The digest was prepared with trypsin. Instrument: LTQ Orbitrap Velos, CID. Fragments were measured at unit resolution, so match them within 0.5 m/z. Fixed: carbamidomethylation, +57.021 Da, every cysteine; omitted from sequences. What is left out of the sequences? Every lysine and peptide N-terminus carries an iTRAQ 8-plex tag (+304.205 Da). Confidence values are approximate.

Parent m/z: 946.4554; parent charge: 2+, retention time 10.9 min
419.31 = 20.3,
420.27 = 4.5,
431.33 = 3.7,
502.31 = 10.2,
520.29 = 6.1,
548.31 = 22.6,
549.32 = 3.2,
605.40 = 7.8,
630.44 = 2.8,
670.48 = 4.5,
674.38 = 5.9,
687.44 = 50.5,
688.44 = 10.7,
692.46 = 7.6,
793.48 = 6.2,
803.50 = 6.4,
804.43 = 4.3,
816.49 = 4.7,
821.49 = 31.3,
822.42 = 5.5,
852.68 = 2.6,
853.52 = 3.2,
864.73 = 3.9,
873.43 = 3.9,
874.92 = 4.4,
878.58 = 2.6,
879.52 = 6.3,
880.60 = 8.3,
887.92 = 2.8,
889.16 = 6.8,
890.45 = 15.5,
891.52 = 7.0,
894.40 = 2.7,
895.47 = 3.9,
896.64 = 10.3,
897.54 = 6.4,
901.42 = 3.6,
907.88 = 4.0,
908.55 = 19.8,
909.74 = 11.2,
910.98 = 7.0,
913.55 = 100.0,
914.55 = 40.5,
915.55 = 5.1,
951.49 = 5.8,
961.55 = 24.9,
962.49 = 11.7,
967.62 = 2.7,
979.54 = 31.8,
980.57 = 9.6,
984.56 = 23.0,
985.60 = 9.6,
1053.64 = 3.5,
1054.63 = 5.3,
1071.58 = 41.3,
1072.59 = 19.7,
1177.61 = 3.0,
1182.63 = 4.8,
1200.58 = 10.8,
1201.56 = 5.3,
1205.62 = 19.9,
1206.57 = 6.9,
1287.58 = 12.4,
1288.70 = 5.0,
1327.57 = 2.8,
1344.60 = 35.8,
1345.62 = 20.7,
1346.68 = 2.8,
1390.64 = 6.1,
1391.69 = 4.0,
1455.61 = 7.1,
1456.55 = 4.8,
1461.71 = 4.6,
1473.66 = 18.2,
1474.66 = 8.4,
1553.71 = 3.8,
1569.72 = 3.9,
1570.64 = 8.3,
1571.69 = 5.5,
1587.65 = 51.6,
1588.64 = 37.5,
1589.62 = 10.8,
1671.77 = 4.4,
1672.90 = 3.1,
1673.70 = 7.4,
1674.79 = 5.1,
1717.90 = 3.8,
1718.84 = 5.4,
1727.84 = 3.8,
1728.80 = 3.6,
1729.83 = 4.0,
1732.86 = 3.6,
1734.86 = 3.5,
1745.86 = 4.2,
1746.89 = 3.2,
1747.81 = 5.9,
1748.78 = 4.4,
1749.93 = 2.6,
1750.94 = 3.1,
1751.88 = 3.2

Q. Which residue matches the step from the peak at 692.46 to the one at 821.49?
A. Spacing 129.03 -> glutamate (E), residue mass 129.04.

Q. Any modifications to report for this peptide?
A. None to report.

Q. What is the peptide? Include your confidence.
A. NEGSESAPEGQAQQR 99%

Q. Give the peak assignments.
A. 419.31 = b1, 420.27 = b1 isotope, 431.33 = y3, 502.31 = y4, 520.29 = a2, 548.31 = b2, 549.32 = b2 isotope, 605.40 = b3, 630.44 = y5, 670.48 = y6-NH3, 674.38 = b4-H2O, 687.44 = y6, 688.44 = y6 isotope, 692.46 = b4, 793.48 = a5, 803.50 = b5-H2O, 816.49 = y7, 821.49 = b5, 822.42 = b5 isotope, 880.60 = a6, 890.45 = b6-H2O, 895.47 = y8-H2O, 908.55 = b6, 909.74 = b6 isotope, 913.55 = y8, 914.55 = y8 isotope, 951.49 = a7, 961.55 = b7-H2O, 979.54 = b7, 980.57 = b7 isotope, 984.56 = y9, 985.60 = y9 isotope, 1053.64 = y10-H2O, 1054.63 = y10-NH3, 1071.58 = y10, 1072.59 = y10 isotope, 1177.61 = a9, 1182.63 = y11-H2O, 1200.58 = y11, 1201.56 = y11 isotope, 1205.62 = b9, 1206.57 = b9 isotope, 1287.58 = y12, 1288.70 = y12 isotope, 1327.57 = y13-NH3, 1344.60 = y13, 1345.62 = y13 isotope, 1390.64 = b11, 1391.69 = b11 isotope, 1455.61 = y14-H2O, 1456.55 = y14-H2O isotope, 1461.71 = b12, 1473.66 = y14, 1474.66 = y14 isotope, 1717.90 = b14

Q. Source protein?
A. Y-box-binding protein 1 (Ybx1, P62961, Rattus norvegicus), residues 169 to 183 (not unique: other genes encoding it, 4).

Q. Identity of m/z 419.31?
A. The annotation at m/z 419.31 is b1, which stands for the first residue (N), charge 1+.

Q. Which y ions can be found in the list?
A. y3, y4, y5, y6, y7, y8, y9, y10, y11, y12, y13 and y14.